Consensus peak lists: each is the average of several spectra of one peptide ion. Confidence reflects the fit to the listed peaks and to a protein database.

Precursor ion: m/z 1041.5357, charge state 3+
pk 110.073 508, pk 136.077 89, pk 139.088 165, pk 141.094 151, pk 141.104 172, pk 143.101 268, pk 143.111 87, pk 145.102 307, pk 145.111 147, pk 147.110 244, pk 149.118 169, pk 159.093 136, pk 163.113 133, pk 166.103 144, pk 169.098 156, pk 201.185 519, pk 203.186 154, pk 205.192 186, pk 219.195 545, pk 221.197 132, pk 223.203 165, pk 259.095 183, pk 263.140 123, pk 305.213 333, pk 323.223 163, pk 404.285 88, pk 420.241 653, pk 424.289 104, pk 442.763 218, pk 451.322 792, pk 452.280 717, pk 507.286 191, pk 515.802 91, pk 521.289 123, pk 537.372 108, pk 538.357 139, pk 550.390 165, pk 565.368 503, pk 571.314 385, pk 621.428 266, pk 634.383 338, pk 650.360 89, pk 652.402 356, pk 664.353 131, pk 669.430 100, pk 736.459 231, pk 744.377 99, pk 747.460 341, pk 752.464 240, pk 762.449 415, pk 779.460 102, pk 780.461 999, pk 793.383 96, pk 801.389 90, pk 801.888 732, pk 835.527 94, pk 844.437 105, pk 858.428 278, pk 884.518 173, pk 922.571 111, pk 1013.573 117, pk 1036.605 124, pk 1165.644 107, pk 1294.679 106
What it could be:
  (itraq8)-N(deam)TLLHEQWC(cam)DLLEENSVDAVK(itraq8) (99%)
Monoisotopic mass: 3121.5851 Da; Explained intensity: 45%; Backbone bonds with an ion: 20 of 20; Protein: DNA-directed RNA polymerase subunit beta' (rpoC, P0A8T7); Species: Escherichia coli; Order not fixed by the main ion series: none
Explained peaks:
110.073,imm. H
159.093,imm. W
259.095,int(EE)
305.213,intact tag
420.241,b1
442.763,b5++
451.322,y1
507.286,b6++
521.289,b2
550.390,y2
571.314,b7++
621.428,y3
634.383,b3
664.353,b8++
736.459,y4
744.377,b9++
747.460,b4
793.383,b10-NH3++
801.888,b10++
835.527,y5
858.428,b11++
884.518,b5
922.571,y6
1013.573,b6
1036.605,y7
1165.644,y8
1294.679,y9

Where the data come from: Sample from Escherichia coli. Fragmentation: HCD.